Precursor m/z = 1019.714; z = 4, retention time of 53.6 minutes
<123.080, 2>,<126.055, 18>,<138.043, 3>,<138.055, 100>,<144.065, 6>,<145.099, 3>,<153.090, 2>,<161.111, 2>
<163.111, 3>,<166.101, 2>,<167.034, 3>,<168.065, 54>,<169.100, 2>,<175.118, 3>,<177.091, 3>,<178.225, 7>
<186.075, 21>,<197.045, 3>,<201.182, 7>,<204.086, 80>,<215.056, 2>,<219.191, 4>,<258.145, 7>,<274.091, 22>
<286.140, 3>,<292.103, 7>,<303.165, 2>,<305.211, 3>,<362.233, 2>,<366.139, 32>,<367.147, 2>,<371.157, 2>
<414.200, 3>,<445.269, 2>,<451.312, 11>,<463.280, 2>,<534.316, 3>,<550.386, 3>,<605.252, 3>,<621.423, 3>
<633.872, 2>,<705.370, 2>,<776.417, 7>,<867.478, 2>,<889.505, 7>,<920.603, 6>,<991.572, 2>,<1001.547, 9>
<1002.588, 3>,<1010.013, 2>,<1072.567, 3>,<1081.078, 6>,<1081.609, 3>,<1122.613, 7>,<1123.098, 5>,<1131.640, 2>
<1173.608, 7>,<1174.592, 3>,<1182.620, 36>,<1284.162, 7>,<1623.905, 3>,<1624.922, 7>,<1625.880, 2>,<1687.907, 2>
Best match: (+304.21)-GTAGNALIEGASQLVGEN(+1913.68)R selected as M+1 (0.90)
Elemental formula: C156[13C]7H272N33[15N]O85
Calculated monoisotopic mass: 4073.8212 Da
Share of listed intensity explained: 71%
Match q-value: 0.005
Protein match: Fibrinogen beta chain (FGB, P02676)
Species: Bos taurus
Order not fixed by the main ion series: G4-A6, E9-N18
Ion assignments: 138.055 HexNAc fragment, 144.065 HexNAc fragment, 168.065 HexNAc-2H2O, 175.118 y(1), 186.075 HexNAc-H2O, 204.086 HexNAc, 274.091 NeuAc-H2O, 286.140 int VGE, 292.103 NeuAc, 305.211 cleaved tag, 362.233 b(1), 366.139 HexHexNAc, 445.269 b(2)-H2O, 463.280 b(2), 534.316 b(3), 776.417 b(6), 889.505 b(7), 1002.588 b(8), 1081.078 Y0 2+, 1182.620 Y1 2+, 1284.162 Y2 2+

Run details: The sample under study is from Bos taurus. Experimental condition: material: serum; extract: abundant protein depletion (ProteoMiner), tryptic peptides. Protein cleavage by trypsin. Acquisition: HCD on LTQ Orbitrap.